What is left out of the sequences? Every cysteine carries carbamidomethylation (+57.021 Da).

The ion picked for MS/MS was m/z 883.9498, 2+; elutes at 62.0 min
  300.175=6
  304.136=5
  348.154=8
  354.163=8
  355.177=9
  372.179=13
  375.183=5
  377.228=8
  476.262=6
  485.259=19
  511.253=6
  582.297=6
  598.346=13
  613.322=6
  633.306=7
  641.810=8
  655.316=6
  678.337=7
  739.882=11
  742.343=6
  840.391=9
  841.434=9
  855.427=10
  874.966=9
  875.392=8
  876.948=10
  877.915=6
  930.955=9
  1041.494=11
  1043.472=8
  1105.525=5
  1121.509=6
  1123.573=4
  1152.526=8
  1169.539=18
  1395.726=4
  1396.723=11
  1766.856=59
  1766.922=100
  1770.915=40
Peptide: ELEIIQDSNTLNSYK
Confidence: 90%
Modifications: none; Error: +6.6 ppm; Explained intensity: 24%; Cleavages seen: 6 of 14; Source protein: MORN repeat protein (Fjoh_0610, A5FMC4); Neutral mass: 1765.885 Da; Order taken from the database: E1-E3, S8-L11, N12-K15
Annotated peaks:
354.163 b3-H2O
372.179 b3
485.259 b4
511.253 y4
598.346 b5
633.306 y11-NH3++
641.810 y11++
841.434 b7
1041.494 y9
1152.526 y10-NH3
1169.539 y10
1395.726 y12

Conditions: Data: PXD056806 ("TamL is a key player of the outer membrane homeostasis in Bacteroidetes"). The sample was prepared from Flavobacterium johnsoniae. Experimental condition: medium: CYE medium. The sample was digested using trypsin. The spectra were recorded on timsTOF Pro.